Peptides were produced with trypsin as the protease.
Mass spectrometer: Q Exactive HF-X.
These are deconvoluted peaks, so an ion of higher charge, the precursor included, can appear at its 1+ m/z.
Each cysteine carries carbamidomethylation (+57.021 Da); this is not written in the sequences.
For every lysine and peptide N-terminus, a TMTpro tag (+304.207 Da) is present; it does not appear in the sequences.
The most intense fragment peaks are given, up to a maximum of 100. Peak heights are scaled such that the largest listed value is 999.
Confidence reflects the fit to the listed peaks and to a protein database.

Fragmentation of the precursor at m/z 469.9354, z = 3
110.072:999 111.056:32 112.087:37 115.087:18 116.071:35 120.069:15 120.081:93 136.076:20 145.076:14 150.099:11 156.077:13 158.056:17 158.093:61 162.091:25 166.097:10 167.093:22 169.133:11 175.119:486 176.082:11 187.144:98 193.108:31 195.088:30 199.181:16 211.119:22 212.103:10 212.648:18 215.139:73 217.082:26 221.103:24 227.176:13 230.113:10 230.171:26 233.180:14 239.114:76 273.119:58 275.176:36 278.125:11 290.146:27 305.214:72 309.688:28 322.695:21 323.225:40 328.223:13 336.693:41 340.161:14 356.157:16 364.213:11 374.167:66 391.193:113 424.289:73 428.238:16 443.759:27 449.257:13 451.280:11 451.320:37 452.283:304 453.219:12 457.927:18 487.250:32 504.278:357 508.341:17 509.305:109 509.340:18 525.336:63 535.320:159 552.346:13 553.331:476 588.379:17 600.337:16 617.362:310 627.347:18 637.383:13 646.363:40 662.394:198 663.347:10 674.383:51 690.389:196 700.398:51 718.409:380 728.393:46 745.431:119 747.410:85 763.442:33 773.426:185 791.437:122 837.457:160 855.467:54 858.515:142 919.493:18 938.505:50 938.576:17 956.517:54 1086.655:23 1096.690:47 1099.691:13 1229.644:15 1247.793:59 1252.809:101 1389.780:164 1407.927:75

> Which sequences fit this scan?
FTHTILTDR (very high, 99%)

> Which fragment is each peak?
175.119 [y1 +R] | 290.146 [y2 +D] | 391.193 [y3 +T] | 504.278 [y4 +L] | 617.362 [y5 +I] | 718.409 [y6 +T] | 855.467 [y7 +H] | 428.238 [y7^2] | 956.517 [y8 +T] | 452.283 [b1 +F] | 553.331 [b2 +T] | 690.389 [b3 +H] | 791.437 [b4 +T] | 509.305 [b6^2 +IL] | 158.093 [y1-NH3] | 273.119 [y2-NH3] | 374.167 [y3-NH3] | 487.250 [y4-NH3] | 600.337 [y5-NH3] | 700.398 [y6-H2O] | 837.457 [y7-H2O] | 938.505 [y8-H2O] | 535.320 [b2-H2O] | 336.693 [b3-H2O^2] | 773.426 [b4-H2O] | 443.759 [b5-H2O^2] | 424.289 [a1] | 525.336 [a2] | 662.394 [a3] | 763.442 [a4] | 187.144 [internal-TI-CO] | 199.181 [internal-IL-CO] | 211.119 [internal-TH-CO] | 215.139 [internal-TI] | 217.082 [internal-TD] | 221.103 [internal-TH-H2O] | 227.176 [internal-IL] | 239.114 [internal-TH] | 328.223 [internal-TIL] | 340.161 [internal-THT] | 110.072 [immonium H] | 112.087 [immonium R-NH3] | 120.081 [immonium F] | 305.214 [tag ion]

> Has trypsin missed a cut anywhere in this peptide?
No missed sites.

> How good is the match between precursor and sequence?
With a calculated m/z of 469.9354, the error comes to +0.1 ppm.

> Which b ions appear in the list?
b1, b2, b3, b4 and b6.